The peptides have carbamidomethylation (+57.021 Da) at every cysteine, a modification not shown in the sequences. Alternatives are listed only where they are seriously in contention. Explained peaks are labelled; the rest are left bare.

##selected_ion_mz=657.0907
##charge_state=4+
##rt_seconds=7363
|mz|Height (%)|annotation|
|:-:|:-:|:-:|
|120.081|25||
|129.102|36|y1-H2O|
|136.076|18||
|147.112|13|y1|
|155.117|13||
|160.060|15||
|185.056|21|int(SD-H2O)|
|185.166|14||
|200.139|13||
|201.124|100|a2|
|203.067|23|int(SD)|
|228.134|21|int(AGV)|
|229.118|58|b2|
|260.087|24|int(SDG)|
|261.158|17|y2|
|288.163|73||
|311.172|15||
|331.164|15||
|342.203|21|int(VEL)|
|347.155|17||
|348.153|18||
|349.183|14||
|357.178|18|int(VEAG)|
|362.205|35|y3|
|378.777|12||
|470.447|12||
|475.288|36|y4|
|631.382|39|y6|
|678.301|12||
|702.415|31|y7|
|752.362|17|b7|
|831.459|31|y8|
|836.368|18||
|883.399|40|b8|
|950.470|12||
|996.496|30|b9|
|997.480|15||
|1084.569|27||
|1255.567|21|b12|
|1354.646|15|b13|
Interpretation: DLGIHSEMISDGVVELVEAGVITNK
Match probability: 0.99
Other contenders: none close
Modifications: none
Error: -1.2 ppm
Intensity explained: 64%
Observed mass: 2624.334 Da

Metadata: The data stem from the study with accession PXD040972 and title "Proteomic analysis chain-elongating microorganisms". Sample details: organism: Clostridium kluyveri-dominated enrichment culture; material: cell pellet; medium: mineral medium. Digest: trypsin. Recorded with HCD fragmentation (instrument: Q Exactive).